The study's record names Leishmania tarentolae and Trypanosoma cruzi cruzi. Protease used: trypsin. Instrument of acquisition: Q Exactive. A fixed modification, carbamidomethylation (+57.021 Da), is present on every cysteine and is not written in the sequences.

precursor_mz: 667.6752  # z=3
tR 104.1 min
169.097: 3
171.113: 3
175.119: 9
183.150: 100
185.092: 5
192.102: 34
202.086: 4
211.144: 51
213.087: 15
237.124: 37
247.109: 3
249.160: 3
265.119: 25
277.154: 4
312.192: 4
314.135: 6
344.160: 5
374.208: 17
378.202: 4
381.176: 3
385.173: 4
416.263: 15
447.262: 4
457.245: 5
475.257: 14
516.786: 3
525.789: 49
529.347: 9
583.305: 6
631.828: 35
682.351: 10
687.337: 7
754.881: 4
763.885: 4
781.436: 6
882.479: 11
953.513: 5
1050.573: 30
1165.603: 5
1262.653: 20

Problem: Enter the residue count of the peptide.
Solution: 18 residues.

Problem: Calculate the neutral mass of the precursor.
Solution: 2000.004 Da, i.e. (m/z − 1.00728) × 3.

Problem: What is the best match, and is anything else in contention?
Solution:
1) YTPIYTPDPATDHLGAIR | very strong

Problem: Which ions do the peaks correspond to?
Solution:
internal PI-28: 183.150
internal PI: 211.144
y10^2: 525.789
a2: 237.124
y12^2: 631.828
y10: 1050.573
b2: 265.119
y12: 1262.653
internal PIY: 374.208
internal PD: 213.087
y4: 416.263
b4: 475.257
y8: 882.479
y13^2: 682.351
y5: 529.347
y1: 175.119
internal PIYTPD: 687.337
internal TPD: 314.135
y7: 781.436
y11^2: 583.305
b3-18: 344.160
y9: 953.513
internal PD-28: 185.092
b4-18: 457.245
y11: 1165.603
a4: 447.262
y14^2: 763.885
y14-18^2: 754.881
internal TPI: 312.192
internal IY: 277.154
internal IYT: 378.202
internal DPAT: 385.173
y10-18^2: 516.786
internal LG: 171.113
internal PA: 169.097
b2-18: 247.109
internal PDPA: 381.176
internal IY-28: 249.160

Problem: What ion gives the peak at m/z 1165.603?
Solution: m/z: 1165.603 | Ion: y11 | Description: the last 11 residues (DPATDHLGAIR), charge 1+

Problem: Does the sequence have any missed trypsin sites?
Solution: Missed sites: 0.